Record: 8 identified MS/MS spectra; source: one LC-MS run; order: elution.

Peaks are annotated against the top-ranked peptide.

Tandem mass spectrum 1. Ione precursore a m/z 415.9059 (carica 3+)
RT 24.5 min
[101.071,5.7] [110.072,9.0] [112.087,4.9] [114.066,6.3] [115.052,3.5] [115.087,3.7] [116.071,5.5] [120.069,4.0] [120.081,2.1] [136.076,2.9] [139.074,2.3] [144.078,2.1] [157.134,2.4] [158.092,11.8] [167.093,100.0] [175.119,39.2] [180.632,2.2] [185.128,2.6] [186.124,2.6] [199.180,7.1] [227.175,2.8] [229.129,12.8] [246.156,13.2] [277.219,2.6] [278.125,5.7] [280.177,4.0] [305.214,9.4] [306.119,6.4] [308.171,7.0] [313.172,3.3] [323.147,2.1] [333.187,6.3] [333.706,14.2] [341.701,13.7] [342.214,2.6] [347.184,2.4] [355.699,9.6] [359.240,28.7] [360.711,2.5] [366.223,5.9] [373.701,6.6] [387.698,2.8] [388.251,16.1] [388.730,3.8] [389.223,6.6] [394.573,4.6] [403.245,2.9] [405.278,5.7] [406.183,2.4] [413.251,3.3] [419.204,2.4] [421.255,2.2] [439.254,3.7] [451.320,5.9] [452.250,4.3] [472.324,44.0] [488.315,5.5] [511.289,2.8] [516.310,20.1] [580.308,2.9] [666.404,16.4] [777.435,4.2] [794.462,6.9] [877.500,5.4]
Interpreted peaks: 175.119 -> y1, 246.156 -> y2, 359.240 -> y3, 472.324 -> y4, 666.404 -> y5, 333.706 -> y5^2+, 794.462 -> y6, 452.250 -> b1, 580.308 -> b2, 387.698 -> b3^2+, 158.092 -> y1-17, 229.129 -> y2-17, 342.214 -> y3-17, 777.435 -> y6-17, 389.223 -> y6-17^2+, 516.310 -> b2-64, 394.573 -> prec-64^3+, 421.255 -> int H[Carbamidomethyl]LI, 101.071 -> imm(Q), 110.072 -> imm(H), 112.087 -> imm(R-17), 305.214 -> cleaved tag
Suggested sequence: [TMTpro]-M[Oxidation]QH[Carbamidomethyl]LIAR
Certainty: probable
Precursor mass error: -2.0 ppm | Protein: Pyruvate kinase PKM (PKM, P14618) | Order not fixed by the main ion series: none

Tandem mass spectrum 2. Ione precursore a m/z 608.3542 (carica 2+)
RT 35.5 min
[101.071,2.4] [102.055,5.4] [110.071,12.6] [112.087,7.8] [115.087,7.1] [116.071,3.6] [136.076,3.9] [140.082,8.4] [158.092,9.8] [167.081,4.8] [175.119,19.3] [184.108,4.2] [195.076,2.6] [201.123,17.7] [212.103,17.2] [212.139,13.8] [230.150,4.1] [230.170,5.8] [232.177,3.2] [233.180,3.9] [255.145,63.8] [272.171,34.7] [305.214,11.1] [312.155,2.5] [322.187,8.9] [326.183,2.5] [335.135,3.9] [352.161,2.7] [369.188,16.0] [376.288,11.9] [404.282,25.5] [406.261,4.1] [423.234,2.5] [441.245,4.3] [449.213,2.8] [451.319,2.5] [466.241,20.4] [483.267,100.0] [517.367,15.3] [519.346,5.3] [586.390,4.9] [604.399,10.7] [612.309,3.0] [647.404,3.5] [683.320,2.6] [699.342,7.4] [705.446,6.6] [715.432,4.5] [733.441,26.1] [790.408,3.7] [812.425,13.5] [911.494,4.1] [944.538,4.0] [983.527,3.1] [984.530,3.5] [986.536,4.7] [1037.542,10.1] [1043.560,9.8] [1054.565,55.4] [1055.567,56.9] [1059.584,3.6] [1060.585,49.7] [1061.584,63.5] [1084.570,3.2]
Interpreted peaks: 175.119 -> y1, 272.171 -> y2, 483.267 -> y4, 612.309 -> y5, 699.342 -> y6, 812.425 -> y7, 404.282 -> b1, 517.367 -> b2, 604.399 -> b3, 733.441 -> b4, 944.538 -> b6, 158.092 -> y1-17, 255.145 -> y2-17, 369.188 -> y3-17, 466.241 -> y4-17, 586.390 -> b3-18, 715.432 -> b4-18, 376.288 -> a1, 705.446 -> a4, 184.108 -> int PN-28, 201.123 -> int LS, 212.103 -> int PN, 102.055 -> imm(E), 112.087 -> imm(R-17), 305.214 -> cleaved tag
Suggested sequence: [TMTpro]-VLSEPNPR
Certainty: confident
Precursor mass error: -0.4 ppm | Protein: Multifunctional protein CAD (CAD, P27708) | Order not fixed by the main ion series: P5-N6

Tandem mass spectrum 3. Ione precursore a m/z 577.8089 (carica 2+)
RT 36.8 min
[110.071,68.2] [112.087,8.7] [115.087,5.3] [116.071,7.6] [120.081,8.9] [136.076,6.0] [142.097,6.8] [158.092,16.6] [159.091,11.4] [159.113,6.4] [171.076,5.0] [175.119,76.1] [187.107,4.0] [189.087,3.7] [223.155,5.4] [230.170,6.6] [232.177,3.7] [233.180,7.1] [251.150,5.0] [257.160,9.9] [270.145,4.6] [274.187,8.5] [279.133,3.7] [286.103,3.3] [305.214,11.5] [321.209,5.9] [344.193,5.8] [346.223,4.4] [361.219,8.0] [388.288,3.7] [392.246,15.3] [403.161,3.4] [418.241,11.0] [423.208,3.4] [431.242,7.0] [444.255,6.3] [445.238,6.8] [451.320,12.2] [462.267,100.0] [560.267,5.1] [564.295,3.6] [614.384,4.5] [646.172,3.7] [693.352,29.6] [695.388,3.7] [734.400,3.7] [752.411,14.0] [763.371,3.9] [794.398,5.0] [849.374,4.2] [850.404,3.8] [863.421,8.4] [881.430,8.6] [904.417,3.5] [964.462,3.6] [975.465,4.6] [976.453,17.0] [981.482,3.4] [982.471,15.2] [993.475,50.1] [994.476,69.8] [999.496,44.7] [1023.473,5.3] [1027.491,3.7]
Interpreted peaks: 175.119 -> y1, 274.187 -> y2, 361.219 -> y3, 462.267 -> y4, 763.371 -> y6, 392.246 -> b1, 693.352 -> b3, 794.398 -> b4, 881.430 -> b5, 158.092 -> y1-17, 257.160 -> y2-17, 344.193 -> y3-17, 444.255 -> y4-18, 445.238 -> y4-17, 560.267 -> y5-17, 863.421 -> b5-18, 403.161 -> int WDT, 112.087 -> imm(R-17), 159.091 -> imm(W), 305.214 -> cleaved tag
Suggested sequence: [TMTpro]-SWDTSVR
Certainty: confident
Precursor mass error: -1.7 ppm | Protein: Mitotic checkpoint protein BUB3 (BUB3, O43684) | Order not fixed by the main ion series: W2-D3

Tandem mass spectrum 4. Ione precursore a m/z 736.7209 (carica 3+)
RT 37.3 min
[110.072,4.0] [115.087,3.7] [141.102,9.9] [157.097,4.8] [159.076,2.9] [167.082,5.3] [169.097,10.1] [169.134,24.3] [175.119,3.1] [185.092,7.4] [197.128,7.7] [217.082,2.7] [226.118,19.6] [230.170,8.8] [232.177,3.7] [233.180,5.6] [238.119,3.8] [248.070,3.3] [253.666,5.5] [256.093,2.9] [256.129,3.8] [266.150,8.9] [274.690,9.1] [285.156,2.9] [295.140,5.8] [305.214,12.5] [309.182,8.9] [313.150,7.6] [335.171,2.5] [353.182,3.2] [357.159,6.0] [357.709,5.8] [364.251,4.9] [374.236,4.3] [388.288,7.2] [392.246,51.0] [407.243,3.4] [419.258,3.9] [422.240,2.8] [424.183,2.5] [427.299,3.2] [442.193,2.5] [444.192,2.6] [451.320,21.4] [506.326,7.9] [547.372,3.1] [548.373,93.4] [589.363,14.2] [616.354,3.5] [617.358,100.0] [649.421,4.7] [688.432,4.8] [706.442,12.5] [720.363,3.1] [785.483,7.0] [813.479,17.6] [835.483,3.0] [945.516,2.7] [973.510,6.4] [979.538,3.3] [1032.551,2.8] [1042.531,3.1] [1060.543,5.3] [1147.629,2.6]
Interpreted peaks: 451.320 -> y1, 548.373 -> y2, 274.690 -> y2^2+, 649.421 -> y3, 706.442 -> y4, 835.483 -> y5, 979.538 -> y7, 1147.629 -> y9, 392.246 -> b1, 617.358 -> b3, 813.479 -> b5, 973.510 -> b6, 1060.543 -> b7, 688.432 -> y4-18, 1042.531 -> b7-18, 364.251 -> a1, 589.363 -> a3, 785.483 -> a5, 945.516 -> a6, 1032.551 -> a7, 141.102 -> int PA-28, 157.097 -> int SP-28, 159.076 -> int GT, 167.082 -> int SP-18, 169.097 -> int PA, 169.134 -> int PV-28, 185.092 -> int SP, 197.128 -> int PV, 217.082 -> int SE, 226.118 -> int PQ, 238.119 -> int SPA-18, 248.070 -> int C[Carbamidomethyl]S, 256.129 -> int SPA, 313.150 -> int SPAG, 357.159 -> int PVC[Carbamidomethyl], 422.240 -> int PQPV, 442.193 -> int PAGSE, 444.192 -> int PVC[Carbamidomethyl]S, 305.214 -> cleaved tag
Suggested sequence: [TMTpro]-SPQPVC[Carbamidomethyl]SPAGSEGTPK[TMTpro] selected as M+1
Certainty: probable
Protein: Nipped-B-like protein (NIPBL, Q6KC79) | Order not fixed by the main ion series: P2-Q3, P4-V5, P8-A9, G10-S11

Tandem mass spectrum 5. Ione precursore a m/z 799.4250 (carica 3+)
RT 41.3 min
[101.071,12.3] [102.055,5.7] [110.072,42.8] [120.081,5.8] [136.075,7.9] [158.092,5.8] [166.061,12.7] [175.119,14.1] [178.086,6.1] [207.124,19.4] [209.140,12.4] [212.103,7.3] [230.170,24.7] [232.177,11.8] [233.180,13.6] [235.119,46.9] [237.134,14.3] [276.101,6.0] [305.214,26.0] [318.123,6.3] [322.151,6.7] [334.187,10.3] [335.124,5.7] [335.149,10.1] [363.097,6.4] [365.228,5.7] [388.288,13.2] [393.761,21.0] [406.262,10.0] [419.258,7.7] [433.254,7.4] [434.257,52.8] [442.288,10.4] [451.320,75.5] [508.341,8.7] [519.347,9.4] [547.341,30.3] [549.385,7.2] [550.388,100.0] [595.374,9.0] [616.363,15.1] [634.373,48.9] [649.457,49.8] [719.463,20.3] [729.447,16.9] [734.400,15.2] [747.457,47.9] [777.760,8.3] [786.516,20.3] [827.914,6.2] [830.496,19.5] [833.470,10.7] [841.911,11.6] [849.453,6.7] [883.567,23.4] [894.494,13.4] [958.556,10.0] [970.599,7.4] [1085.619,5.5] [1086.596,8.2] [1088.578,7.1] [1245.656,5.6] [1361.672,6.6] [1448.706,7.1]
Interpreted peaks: 451.320 -> y1, 550.388 -> y2, 649.457 -> y3, 786.516 -> y4, 393.761 -> y4^2+, 883.567 -> y5, 442.288 -> y5^2+, 970.599 -> y6, 1085.619 -> y7, 1245.656 -> y8, 434.257 -> b1, 547.341 -> b2, 634.373 -> b3, 747.457 -> b4, 894.494 -> b5, 616.363 -> b3-18, 729.447 -> b4-18, 830.496 -> b5-64, 958.556 -> b6-64, 1361.672 -> b9-64, 1448.706 -> b10-64, 406.262 -> a1, 519.347 -> a2, 719.463 -> a4, 777.760 -> prec-64^3+, 207.124 -> int PH-28, 209.140 -> int HV-28, 235.119 -> int PH, 237.134 -> int HV, 276.101 -> int M[Oxidation]Q, 322.151 -> int SPH, 334.187 -> int PHV, 363.097 -> int C[Carbamidomethyl]DS, 433.254 -> int PHVV, 101.071 -> imm(Q), 102.055 -> imm(E), 110.072 -> imm(H), 305.214 -> cleaved tag
Suggested sequence: [TMTpro]-EISIM[Oxidation]QQC[Carbamidomethyl]DSPHVVK[TMTpro] selected as M+1
Certainty: confident
Protein: Serine/threonine-protein kinase 4 (STK4, Q13043) | Order not fixed by the main ion series: none

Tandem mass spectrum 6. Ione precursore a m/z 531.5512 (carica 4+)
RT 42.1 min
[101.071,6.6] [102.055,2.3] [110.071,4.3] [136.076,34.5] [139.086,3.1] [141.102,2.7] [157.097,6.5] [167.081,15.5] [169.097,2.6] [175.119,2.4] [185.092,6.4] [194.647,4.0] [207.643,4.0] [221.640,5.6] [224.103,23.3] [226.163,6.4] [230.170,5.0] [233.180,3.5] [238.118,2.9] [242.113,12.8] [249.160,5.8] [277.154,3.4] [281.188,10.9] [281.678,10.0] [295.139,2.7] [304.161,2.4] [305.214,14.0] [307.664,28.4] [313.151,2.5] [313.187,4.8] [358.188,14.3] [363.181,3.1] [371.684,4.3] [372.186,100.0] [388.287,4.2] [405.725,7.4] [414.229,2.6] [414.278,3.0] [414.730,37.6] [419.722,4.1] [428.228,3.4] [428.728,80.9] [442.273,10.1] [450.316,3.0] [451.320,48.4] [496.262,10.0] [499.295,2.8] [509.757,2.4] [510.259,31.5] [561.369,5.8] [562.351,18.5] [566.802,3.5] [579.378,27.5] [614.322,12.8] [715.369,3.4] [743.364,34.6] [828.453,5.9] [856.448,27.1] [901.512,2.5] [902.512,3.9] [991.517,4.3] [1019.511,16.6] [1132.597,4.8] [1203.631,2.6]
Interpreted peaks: 451.320 -> y1, 226.163 -> y1^2+, 579.378 -> y2, 442.273 -> b1, 221.640 -> b1^2+, 499.295 -> b2, 614.322 -> b3, 307.664 -> b3^2+, 743.364 -> b4, 372.186 -> b4^2+, 856.448 -> b5, 428.728 -> b5^2+, 1019.511 -> b6, 510.259 -> b6^2+, 1132.597 -> b7, 566.802 -> b7^2+, 1203.631 -> b8, 561.369 -> y2-18, 562.351 -> y2-17, 281.678 -> y2-17^2+, 363.181 -> b4-18^2+, 419.722 -> b5-18^2+, 414.278 -> a1, 715.369 -> a4, 828.453 -> a5, 991.517 -> a6, 141.102 -> int AP-28, 157.097 -> int GV, 167.081 -> int PS-18, 169.097 -> int AP, 185.092 -> int PS, 224.103 -> int PSG-18, 242.113 -> int PSG, 249.160 -> int IY-28, 277.154 -> int IY, 313.151 -> int APSG, 101.071 -> imm(Q), 102.055 -> imm(E), 110.071 -> imm(H), 136.076 -> imm(Y), 305.214 -> cleaved tag
Suggested sequence: [TMTpro]-HGDEIYIAPSGVQK[TMTpro] selected as M+1
Certainty: confident
Protein: Methylthioribulose-1-phosphate dehydratase (APIP, Q96GX9) | Order not fixed by the main ion series: P9-V12

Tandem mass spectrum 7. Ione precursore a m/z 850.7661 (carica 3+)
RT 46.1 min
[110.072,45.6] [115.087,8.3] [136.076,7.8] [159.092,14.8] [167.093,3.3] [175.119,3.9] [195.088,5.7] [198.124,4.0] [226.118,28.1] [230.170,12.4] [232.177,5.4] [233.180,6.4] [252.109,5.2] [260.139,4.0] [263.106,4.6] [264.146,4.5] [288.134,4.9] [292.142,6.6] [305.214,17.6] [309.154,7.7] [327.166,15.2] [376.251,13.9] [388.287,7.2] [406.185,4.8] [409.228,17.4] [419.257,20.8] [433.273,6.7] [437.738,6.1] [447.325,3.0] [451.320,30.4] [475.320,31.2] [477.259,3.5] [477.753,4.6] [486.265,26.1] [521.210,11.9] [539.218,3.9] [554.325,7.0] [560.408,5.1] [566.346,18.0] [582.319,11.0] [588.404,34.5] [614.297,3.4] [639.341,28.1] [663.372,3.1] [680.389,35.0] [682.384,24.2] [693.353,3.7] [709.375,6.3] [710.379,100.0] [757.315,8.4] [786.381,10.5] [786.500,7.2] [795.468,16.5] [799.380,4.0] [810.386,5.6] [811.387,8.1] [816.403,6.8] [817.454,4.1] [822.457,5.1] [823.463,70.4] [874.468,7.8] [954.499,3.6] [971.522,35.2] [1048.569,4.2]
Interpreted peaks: 451.320 -> y1, 566.346 -> y2, 680.389 -> y3, 817.454 -> y4, 409.228 -> y4^2+, 874.468 -> y5, 437.738 -> y5^2+, 971.522 -> y6, 486.265 -> y6^2+, 419.257 -> b1, 582.319 -> b2, 639.341 -> b3, 710.379 -> b4, 823.463 -> b5, 1048.569 -> b7, 954.499 -> y6-17, 477.259 -> y6-18^2+, 477.753 -> y6-17^2+, 693.353 -> b4-17, 554.325 -> a2, 682.384 -> a4, 795.468 -> a5, 167.093 -> int GH-28, 195.088 -> int GH, 198.124 -> int PQ-28, 226.118 -> int PQ, 252.109 -> int HN, 260.139 -> int TW-28, 288.134 -> int TW, 292.142 -> int PGH, 309.154 -> int PQT-18, 327.166 -> int PQT, 406.185 -> int PGHN, 521.210 -> int PGHND, 757.315 -> int PQTWED, 110.072 -> imm(H), 136.076 -> imm(Y), 159.092 -> imm(W), 305.214 -> cleaved tag
Suggested sequence: [TMTpro]-NYGAIPQTWEDPGHNDK[TMTpro]
Certainty: confident
Precursor mass error: -1.2 ppm | Protein: Inorganic pyrophosphatase (PPA1, Q15181) | Order not fixed by the main ion series: P6-Q7, T8-D11

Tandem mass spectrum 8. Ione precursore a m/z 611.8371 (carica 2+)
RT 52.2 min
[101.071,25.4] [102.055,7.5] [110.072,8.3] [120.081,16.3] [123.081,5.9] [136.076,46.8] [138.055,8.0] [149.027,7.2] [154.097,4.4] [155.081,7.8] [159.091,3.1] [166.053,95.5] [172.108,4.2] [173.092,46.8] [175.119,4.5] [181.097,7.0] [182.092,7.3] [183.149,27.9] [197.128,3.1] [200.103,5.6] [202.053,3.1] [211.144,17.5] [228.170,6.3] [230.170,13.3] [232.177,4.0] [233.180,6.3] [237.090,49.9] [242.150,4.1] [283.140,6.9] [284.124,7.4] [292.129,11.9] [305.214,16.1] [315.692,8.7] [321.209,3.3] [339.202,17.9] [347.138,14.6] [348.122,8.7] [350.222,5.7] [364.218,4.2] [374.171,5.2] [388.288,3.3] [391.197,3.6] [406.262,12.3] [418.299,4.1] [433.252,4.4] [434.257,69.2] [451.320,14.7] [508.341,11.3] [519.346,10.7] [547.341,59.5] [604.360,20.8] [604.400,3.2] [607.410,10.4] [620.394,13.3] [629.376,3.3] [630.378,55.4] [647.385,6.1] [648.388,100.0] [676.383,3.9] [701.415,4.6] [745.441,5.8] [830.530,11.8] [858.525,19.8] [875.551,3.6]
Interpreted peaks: 166.053 -> y1, 237.090 -> y2, 434.257 -> b1, 547.341 -> b2, 648.388 -> b3, 745.441 -> b4, 858.525 -> b5, 173.092 -> y2-64, 347.138 -> y3-18, 348.122 -> y3-17, 630.378 -> b3-18, 406.262 -> a1, 519.346 -> a2, 620.394 -> a3, 830.530 -> a5, 172.108 -> int QA-28, 183.149 -> int PL-28, 200.103 -> int QA, 211.144 -> int PL, 242.150 -> int LQ, 339.202 -> int PLQ, 101.071 -> imm(Q), 102.055 -> imm(E), 305.214 -> cleaved tag
Suggested sequence: [TMTpro]-ELTPLQAM[Oxidation]
Certainty: confident
Precursor mass error: -0.3 ppm | Protein: WW domain-binding protein 11 (WBP11, Q9Y2W2) | Order not fixed by the main ion series: none

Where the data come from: Material from Homo sapiens was analysed. Recorded for this sample: strain: HEK293; material: cells; fraction: 8. The digest was prepared with trypsin. How were the spectra acquired? On Q Exactive, using HCD.